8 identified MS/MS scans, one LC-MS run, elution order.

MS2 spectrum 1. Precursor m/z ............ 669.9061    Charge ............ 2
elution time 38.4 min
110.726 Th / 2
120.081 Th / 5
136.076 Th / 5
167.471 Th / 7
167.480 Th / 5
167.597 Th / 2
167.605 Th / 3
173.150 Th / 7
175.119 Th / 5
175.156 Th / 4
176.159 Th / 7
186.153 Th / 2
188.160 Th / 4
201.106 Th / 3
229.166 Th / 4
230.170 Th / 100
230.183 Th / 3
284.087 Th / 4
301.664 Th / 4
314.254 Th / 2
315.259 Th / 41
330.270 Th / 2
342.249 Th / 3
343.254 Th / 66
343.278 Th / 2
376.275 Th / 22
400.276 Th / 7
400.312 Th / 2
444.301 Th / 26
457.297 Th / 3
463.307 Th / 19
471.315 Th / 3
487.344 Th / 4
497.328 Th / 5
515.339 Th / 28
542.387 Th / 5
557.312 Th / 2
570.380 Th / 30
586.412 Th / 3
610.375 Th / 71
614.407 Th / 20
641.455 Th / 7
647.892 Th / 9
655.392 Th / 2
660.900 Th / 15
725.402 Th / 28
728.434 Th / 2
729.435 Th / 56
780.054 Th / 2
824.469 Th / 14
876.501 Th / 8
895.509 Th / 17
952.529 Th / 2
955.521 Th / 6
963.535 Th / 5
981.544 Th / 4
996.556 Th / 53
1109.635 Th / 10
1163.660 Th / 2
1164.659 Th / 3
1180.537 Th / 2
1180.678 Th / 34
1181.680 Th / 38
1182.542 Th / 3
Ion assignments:
mz,ion
376.275,y1 +K[TMT6plex]
463.307,y2 +S
610.375,y3 +F
725.402,y4 +D
824.469,y5 +V
895.509,y6 +A
996.556,y7 +T
343.254,b1 +[TMT6plex]-I
444.301,b2 +T
515.339,b3 +A
614.407,b4 +V
729.435,b5 +D
876.501,b6 +F
963.535,b7 +S
497.328,b3-H2O
315.259,a1
487.344,a3
586.412,a4
660.900,parent-H2O^2
120.081,imm(F)
230.170,whole tag
Interpretation: [TMT6plex]-ITAVDFSK[TMT6plex]
Estimated confidence: 0.99
Mass error: +1.2 ppm | Matched intensity: 70% | Measured neutral mass: 1337.798 Da

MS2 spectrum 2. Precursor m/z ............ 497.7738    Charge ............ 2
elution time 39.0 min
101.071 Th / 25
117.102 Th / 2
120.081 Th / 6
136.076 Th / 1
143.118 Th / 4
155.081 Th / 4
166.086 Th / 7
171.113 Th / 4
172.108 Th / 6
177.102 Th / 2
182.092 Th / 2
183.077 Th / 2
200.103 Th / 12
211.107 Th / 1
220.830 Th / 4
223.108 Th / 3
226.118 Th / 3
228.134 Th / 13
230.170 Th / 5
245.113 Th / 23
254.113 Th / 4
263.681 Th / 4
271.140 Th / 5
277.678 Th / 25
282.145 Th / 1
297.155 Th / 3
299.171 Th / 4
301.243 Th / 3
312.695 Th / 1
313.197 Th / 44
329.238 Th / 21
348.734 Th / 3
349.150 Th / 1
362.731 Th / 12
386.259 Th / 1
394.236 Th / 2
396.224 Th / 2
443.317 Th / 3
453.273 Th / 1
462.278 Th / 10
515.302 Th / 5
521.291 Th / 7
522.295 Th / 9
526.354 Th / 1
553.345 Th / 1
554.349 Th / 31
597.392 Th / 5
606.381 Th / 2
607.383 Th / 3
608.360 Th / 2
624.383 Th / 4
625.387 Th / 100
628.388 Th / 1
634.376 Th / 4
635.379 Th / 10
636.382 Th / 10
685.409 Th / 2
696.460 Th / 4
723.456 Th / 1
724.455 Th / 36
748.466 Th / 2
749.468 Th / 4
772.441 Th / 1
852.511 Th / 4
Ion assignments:
mz,ion
166.086,y1 +F
223.108,y2 +G
386.259,b2 +[TMT6plex]-GV
515.302,b3 +E
628.388,b4 +I
685.409,b5 +G
772.441,b6 +S
349.150,y4-H2O
120.081,imm(F)
230.170,whole tag
Interpretation: [TMT6plex]-GVEIGSGF
Estimated confidence: 0.85
Mass error: -0.4 ppm | Matched intensity: 6% | Measured neutral mass: 993.533 Da | Termini: one end was not made by the enzyme

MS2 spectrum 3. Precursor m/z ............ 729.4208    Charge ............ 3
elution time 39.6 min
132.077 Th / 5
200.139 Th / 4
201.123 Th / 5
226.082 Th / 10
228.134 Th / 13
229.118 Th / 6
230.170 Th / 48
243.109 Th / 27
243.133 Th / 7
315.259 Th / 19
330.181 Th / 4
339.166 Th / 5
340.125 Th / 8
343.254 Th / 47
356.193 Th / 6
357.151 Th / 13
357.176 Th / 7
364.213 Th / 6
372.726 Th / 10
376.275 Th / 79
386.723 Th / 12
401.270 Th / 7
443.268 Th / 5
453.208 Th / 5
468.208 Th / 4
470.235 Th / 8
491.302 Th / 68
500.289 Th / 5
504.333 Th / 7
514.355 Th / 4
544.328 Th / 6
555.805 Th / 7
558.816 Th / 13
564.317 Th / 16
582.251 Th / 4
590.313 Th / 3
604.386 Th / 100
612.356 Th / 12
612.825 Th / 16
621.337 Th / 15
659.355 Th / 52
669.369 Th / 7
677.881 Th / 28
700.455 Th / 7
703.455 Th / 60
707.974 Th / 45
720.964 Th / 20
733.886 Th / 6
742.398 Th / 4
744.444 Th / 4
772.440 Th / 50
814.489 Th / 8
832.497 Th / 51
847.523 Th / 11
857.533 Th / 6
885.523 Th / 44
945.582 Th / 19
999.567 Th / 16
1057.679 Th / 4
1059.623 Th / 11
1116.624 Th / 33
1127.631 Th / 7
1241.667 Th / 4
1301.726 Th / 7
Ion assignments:
mz,ion
376.275,y1 +K[TMT6plex]
491.302,y2 +D
604.386,y3 +L
703.455,y4 +V
832.497,y5 +E
945.582,y6 +L
1059.623,y7 +N
1301.726,y9 +NQ
544.328,b3 +K[TMT6plex]GE
659.355,b4 +D
330.181,b4^2
772.440,b5 +I
386.723,b5^2
885.523,b6 +I
443.268,b6^2
999.567,b7 +N
500.289,b7^2
1127.631,b8 +Q
564.317,b8^2
1241.667,b9 +N
621.337,b9^2
677.881,b10^2 +L
742.398,b11^2 +E
814.489,y5-H2O
555.805,b8-NH3^2
612.825,b9-NH3^2
669.369,b10-NH3^2
733.886,b11-NH3^2
744.444,a5
857.533,a6
200.139,internal IN-CO
201.123,internal DI-CO
228.134,internal IN
229.118,internal DI
243.109,internal NQ
243.133,internal LE
339.166,internal NLE-H2O
356.193,internal INQ
357.151,internal NQN
357.176,internal NLE
470.235,internal INQN
230.170,whole tag
Interpretation: K[TMT6plex]GEDIINQNLEVLDK[TMT6plex]
Estimated confidence: 0.90
Other contenders: [TMT6plex]-KGEDIINQNLEVLDK[TMT6plex], probability 0.10
The fragments leave the site open.
Mass error: +2.1 ppm | Matched intensity: 75% | Measured neutral mass: 2185.241 Da

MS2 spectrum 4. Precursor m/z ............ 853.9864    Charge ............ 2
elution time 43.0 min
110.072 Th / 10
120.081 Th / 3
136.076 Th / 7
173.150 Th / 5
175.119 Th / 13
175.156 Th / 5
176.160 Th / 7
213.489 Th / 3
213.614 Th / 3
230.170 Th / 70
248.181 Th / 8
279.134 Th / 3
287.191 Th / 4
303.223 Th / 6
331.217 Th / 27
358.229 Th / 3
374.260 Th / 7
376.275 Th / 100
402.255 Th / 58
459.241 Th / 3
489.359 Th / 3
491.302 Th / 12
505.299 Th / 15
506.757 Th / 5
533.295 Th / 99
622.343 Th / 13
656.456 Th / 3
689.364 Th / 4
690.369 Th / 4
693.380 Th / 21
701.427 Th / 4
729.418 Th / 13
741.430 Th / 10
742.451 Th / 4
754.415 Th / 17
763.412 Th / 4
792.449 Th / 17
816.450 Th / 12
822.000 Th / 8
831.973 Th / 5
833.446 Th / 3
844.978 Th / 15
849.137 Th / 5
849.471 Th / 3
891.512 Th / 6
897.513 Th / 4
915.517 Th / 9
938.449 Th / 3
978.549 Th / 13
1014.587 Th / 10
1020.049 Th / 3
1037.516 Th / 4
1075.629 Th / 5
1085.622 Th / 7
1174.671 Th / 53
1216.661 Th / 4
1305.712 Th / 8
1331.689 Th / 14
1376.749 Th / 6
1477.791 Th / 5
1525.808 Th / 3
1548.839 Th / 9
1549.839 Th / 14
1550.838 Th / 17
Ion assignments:
mz,ion
376.275,y1 +K[TMT6plex]
491.302,y2 +D
622.343,y3 +M
693.380,y4 +A
792.449,y5 +V
891.512,y6 +V
978.549,y7 +S
1174.671,y9 +PV
1305.712,y10 +M
1376.749,y11 +A
331.217,b1 +[TMT6plex]-T
402.255,b2 +A
533.295,b3 +M
729.418,b5 +PV
816.450,b6 +S
915.517,b7 +V
1014.587,b8 +V
1085.622,b9 +A
1216.661,b10 +M
1331.689,b11 +D
897.513,b7-H2O
303.223,a1
374.260,a2
505.299,a3
701.427,a5
844.978,parent-H2O^2
230.170,whole tag
Interpretation: [TMT6plex]-TAMPVSVVAMDK[TMT6plex]
Estimated confidence: 0.99
Mass error: +4.1 ppm | Matched intensity: 74% | Measured neutral mass: 1705.958 Da | Termini: one end was not made by the enzyme

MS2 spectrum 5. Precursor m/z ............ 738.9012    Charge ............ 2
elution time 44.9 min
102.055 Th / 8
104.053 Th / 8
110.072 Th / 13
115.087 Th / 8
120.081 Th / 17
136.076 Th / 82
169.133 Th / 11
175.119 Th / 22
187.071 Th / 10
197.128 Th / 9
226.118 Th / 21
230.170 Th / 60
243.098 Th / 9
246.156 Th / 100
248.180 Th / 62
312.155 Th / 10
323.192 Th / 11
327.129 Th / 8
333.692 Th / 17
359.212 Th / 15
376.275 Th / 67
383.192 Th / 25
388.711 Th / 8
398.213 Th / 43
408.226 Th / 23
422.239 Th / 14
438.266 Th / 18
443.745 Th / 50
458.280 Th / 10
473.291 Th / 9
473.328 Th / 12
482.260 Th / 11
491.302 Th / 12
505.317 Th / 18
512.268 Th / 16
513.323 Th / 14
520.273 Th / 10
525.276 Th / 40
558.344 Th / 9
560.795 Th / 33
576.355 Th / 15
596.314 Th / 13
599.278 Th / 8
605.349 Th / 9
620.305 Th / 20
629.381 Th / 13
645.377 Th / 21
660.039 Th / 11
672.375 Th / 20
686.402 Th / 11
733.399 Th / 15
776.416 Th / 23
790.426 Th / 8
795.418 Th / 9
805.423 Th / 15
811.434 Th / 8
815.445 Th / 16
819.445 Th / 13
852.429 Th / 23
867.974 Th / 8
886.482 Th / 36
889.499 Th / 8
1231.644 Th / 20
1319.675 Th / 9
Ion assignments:
mz,ion
175.119,y1 +R
246.156,y2 +A
805.423,y7
359.212,b1 +[TMT6plex]-E
458.280,b2 +V
672.375,b4 +VD
1231.644,b9
102.055,imm(E)
104.053,imm(M)
230.170,whole tag
Interpretation: [TMT6plex]-EVVDLSMLDAR
Estimated confidence: 0.99
Mass error: +1.5 ppm | Matched intensity: 22% | Measured neutral mass: 1475.788 Da | Termini: one end was not made by the enzyme

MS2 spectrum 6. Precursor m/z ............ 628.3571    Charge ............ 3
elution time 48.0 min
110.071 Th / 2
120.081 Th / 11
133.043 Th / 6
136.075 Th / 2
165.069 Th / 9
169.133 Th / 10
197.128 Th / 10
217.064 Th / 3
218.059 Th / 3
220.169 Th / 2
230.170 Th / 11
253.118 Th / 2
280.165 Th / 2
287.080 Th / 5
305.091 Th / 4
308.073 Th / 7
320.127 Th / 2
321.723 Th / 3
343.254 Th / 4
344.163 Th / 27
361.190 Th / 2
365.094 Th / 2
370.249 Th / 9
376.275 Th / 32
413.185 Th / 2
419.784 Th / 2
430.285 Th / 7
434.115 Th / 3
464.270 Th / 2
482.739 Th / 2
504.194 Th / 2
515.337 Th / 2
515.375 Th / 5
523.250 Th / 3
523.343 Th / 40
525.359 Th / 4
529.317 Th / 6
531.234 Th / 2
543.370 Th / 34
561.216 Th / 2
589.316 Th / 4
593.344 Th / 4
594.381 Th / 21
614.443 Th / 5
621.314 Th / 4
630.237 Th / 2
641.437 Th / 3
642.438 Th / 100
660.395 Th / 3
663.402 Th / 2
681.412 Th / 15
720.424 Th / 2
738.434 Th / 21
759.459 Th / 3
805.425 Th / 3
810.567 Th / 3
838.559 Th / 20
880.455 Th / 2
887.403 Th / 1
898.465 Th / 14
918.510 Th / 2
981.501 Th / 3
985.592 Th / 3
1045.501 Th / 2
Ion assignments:
mz,ion
376.275,y1 +K[TMT6plex]
523.343,y2 +F
594.381,y3 +A
681.412,y4 +S
738.434,y5 +G
898.465,y6 +C[Carbamidomethyl]
1045.501,y7 +M[Oxidation]
523.250,y7^2
621.314,y9^2 +PV
343.254,b1 +[TMT6plex]-L
430.285,b2 +S
543.370,b3 +I
642.438,b4 +V
838.559,b6 +PV
985.592,b7 +M[Oxidation]
663.402,y4-H2O
720.424,y5-H2O
880.455,y6-H2O
981.501,y7-CH4SO
589.316,y9-CH4SO^2
525.359,b3-H2O
515.375,a3
614.443,a4
810.567,a6
169.133,internal VP-CO
197.128,internal VP
218.059,internal C[Carbamidomethyl]G
287.080,internal C[Carbamidomethyl]GS-H2O
305.091,internal C[Carbamidomethyl]GS
308.073,internal M[Oxidation]C[Carbamidomethyl]
344.163,internal PVM[Oxidation]
365.094,internal M[Oxidation]C[Carbamidomethyl]G
504.194,internal PVM[Oxidation]C[Carbamidomethyl]
561.216,internal PVM[Oxidation]C[Carbamidomethyl]G
120.081,imm(F)
133.043,imm(C(cam))
230.170,whole tag
Interpretation: [TMT6plex]-LSIVPVM[Oxidation]C[Carbamidomethyl]GSAFK[TMT6plex]
Estimated confidence: 0.99
Mass error: +1.7 ppm | Matched intensity: 84% | Measured neutral mass: 1882.049 Da | Termini: one end was not made by the enzyme

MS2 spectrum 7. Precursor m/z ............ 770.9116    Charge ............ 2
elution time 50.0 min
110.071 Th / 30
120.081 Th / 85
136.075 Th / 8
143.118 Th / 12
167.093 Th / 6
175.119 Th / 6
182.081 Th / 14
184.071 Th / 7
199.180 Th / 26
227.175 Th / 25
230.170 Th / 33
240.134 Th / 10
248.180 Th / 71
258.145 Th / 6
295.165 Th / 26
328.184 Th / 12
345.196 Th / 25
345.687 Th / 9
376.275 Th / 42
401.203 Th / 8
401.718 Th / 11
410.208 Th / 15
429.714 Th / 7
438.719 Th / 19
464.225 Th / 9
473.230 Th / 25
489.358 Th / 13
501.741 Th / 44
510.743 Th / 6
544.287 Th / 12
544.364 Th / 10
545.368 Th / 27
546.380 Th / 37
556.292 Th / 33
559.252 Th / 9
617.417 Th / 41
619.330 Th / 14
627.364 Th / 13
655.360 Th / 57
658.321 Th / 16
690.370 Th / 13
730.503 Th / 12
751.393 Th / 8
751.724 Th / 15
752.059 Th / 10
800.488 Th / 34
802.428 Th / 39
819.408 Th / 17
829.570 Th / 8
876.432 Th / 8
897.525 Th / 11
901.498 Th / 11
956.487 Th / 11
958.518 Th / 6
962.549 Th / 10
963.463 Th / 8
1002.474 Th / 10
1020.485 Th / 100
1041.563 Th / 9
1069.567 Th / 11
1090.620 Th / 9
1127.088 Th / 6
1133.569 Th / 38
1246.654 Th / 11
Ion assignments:
mz,ion
182.081,y1 +Y
295.165,y2 +L
619.330,b3 +[TMT6plex]-M[Oxidation]IE
690.370,b4 +A
819.408,b5 +E
876.432,b6 +G
963.463,b7 +S
1020.485,b8 +G
1133.569,b9 +I
1246.654,b10 +L
956.487,b8-CH4SO
1002.474,b8-H2O
1069.567,b9-CH4SO
240.134,internal SGI-H2O
258.145,internal SGI
136.075,imm(Y)
230.170,whole tag
Interpretation: [TMT6plex]-M[Oxidation]IEAEGSGILLY
Estimated confidence: 0.99
Mass error: +1.9 ppm | Matched intensity: 26% | Measured neutral mass: 1539.809 Da | Termini: one end was not made by the enzyme

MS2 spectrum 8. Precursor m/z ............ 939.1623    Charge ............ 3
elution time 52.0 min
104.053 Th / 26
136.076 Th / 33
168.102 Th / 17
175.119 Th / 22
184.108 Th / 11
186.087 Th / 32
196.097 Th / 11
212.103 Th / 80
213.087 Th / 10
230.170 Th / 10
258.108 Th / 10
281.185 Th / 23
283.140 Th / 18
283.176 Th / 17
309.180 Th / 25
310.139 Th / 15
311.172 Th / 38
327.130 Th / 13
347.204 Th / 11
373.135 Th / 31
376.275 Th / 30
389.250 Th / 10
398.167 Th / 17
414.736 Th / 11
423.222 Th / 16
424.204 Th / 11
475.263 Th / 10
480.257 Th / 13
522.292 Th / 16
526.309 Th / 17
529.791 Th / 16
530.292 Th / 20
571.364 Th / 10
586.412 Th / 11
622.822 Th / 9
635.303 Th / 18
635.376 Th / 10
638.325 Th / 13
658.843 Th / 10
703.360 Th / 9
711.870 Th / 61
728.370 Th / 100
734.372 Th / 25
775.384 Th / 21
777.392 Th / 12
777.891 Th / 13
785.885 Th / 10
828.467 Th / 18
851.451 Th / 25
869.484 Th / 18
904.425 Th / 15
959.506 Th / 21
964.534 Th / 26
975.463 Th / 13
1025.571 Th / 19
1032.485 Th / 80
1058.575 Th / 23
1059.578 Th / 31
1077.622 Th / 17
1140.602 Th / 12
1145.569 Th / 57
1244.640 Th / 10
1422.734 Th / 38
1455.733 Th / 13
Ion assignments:
mz,ion
175.119,y1 +R
389.250,y3 +TI
526.309,y4 +H
869.484,y7 +ETI
1025.571,y9 +GV
1140.602,y10 +D
1422.734,y13 +PGQ
711.870,y13^2
777.392,y14^2 +M
186.087,b2 +AN
283.140,b3 +P
703.360,y13-NH3^2
310.139,internal PPD
398.167,internal PGQD
423.222,internal PPDI
522.292,internal PPDIV
635.376,internal PPDIVI
104.053,imm(M)
777.891,y14^2 iso1
Interpretation: ANPPDIVITDIIMPGQDGVETIHTIR
Estimated confidence: 0.90
Mass error: +2.3 ppm | Matched intensity: 27% | Measured neutral mass: 2814.465 Da

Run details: Organism of origin: Oceanidesulfovibrio marinus. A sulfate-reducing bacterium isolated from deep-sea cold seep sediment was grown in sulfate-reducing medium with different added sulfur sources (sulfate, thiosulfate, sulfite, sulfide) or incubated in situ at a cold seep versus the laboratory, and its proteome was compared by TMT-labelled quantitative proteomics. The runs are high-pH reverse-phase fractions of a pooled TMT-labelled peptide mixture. Experimental condition: run type: fraction series; strain: CS1; material: cells. Digest: trypsin. MS2 spectra: HCD, acquired on Q Exactive Plus.